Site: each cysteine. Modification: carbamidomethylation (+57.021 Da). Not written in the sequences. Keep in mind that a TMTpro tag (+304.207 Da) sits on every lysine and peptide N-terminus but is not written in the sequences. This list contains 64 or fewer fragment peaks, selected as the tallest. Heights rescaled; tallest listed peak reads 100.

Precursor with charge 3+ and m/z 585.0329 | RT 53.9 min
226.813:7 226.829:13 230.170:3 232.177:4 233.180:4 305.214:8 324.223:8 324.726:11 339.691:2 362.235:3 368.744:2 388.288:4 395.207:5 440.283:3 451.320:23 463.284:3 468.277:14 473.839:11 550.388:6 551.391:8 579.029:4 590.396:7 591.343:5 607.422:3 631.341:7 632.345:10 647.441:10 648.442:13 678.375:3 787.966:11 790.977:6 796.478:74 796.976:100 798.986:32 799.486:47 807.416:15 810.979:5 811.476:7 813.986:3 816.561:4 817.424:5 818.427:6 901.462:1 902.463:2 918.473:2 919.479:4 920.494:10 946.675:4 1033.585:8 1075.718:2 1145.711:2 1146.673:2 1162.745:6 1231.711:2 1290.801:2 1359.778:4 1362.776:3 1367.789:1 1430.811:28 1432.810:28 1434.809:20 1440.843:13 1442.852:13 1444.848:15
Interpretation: GTQSELLIKR [fairly confident, 90%]
Mods: only the fixed ones; Chemical formula: C65[13C]14H139N17[15N]4O22; Calculated monoisotopic mass: 1752.0755 Da; Precursor error: +0.8 ppm; Share of listed intensity explained: 15%; Bond coverage: 8 of 9; Organism: Bdellovibrio bacteriovorus; Observed mass: 1752.077 Da; Order not fixed by the main ion series: K9-R10
Peak annotations: whole tag 305.214, b1 362.235, b2 463.284, y5(2+) 473.839, precursor-H2O(3+) 579.029, y2-NH3 590.396, b3 591.343, y2 607.422, b4 678.375, b5 807.416, y4-NH3 816.561, b6 920.494, y5 946.675, b7 1033.585, y6 1075.718, y7-NH3 1145.711, b8 1146.673, y7 1162.745, y8 1290.801

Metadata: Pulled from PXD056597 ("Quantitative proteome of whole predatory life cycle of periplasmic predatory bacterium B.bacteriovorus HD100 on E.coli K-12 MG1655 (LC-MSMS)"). The sample comes from Bdellovibrio bacteriovorus HD100. Recorded for this sample: strain: HD100 and K-12 MG1655; material: cell pellet; genotype: wild type; medium: Ca/HEPES buffer. The digesting enzyme was trypsin. These spectra were measured on Orbitrap Fusion Lumos.